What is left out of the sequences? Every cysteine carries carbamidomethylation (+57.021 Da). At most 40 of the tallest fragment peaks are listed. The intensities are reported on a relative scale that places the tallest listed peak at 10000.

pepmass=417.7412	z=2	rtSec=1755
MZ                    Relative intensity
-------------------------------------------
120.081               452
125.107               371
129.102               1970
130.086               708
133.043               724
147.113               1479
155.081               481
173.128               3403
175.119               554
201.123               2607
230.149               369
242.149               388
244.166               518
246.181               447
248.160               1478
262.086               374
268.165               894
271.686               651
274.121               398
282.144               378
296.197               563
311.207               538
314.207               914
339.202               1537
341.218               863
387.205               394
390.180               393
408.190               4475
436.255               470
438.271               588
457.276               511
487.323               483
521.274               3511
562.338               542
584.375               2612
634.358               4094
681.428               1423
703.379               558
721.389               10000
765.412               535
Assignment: ISLLCTK, probability 99%
Chemical formula: C36H67N9O11S; Calculated monoisotopic mass: 833.4681 Da; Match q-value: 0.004; Protein: Atrial natriuretic peptide-converting enzyme (CORIN, Q9Y5Q5); Taxon: Homo sapiens; Measured neutral mass: 833.468 Da; Residues whose order the peaks leave open: none
Ion assignments: y6 at 721.389 | y3 at 408.190 | y5 at 634.358 | y4 at 521.274 | a2 at 173.128 | b2 at 201.123 | y1-H2O at 129.102 | y1 at 147.113 | y2 at 248.160 | b3 at 314.207 | immonium C(cam) at 133.043 | y1-NH3 at 130.086 | b3-H2O at 296.197 | y6-H2O at 703.379 | internal-LC at 274.121 | internal-LLC at 387.205 | y3-H2O at 390.180 | internal-CT at 262.086 | y2-H2O at 230.149
Probable second peptide in the scan: LKQSLPPGLAVK/3 at m/z 417.60, with y2 at 246.181 | b4 at 457.276 | y5 at 487.323 | y6 at 584.375 | y7 at 681.428

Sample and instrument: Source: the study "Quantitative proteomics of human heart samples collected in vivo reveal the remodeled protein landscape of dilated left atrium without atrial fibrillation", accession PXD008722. Sample organism: Homo sapiens. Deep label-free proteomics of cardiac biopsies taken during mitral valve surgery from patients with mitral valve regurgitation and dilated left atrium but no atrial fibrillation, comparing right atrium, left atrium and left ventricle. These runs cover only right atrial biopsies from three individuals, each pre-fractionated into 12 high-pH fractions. Conditions of this sample: material: right atrium biopsy; clinical group: mitral valve regurgitation; fraction: 4. Proteins were subjected to digestion with trypsin. These are HCD spectra acquired on Q Exactive.